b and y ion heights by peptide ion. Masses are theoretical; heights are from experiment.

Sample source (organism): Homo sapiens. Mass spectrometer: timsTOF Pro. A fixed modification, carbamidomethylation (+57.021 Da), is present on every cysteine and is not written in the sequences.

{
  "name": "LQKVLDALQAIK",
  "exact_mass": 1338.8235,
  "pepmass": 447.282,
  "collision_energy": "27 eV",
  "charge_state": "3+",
  "msms": {"970.593": [65, "y9"], "871.525": [41, "y8"], "768.461": [66, "b7"], "758.441": [49, "y7"], "697.424": [56, "b6"], "643.414": [70, "y6"], "613.877": [72, "y11²⁺"], "572.377": [74, "y5"], "469.313": [66, "b4"], "459.293": [41, "y4"], "384.734": [100, "b7²⁺"], "331.234": [46, "y3"], "242.150": [67, "b2"]}
}

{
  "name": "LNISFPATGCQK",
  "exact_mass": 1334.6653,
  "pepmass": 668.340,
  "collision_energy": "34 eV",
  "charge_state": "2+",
  "msms": {"1222.589": [10, "y11"], "1108.546": [10, "y10"], "995.461": [24, "y9"], "908.429": [18, "y8"], "761.361": [100, "y7"], "664.308": [14, "y6"], "593.271": [20, "y5"], "575.319": [1, "b5"], "492.223": [18, "y4"], "435.202": [9, "y3"], "428.250": [15, "b4"], "341.218": [10, "b3"], "228.134": [19, "b2"]}
}

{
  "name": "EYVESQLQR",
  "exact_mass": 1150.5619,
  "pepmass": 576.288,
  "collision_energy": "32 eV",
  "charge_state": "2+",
  "msms": {"1022.527": [2, "y8"], "859.463": [46, "y7"], "849.399": [1, "b7"], "760.395": [100, "y6"], "736.315": [2, "b6"], "631.352": [49, "y5"], "608.256": [1, "b5"], "544.320": [16, "y4"], "521.224": [1, "b4"], "416.262": [1, "y3"], "392.182": [2, "b3"], "303.178": [3, "y2"], "293.113": [5, "b2"]}
}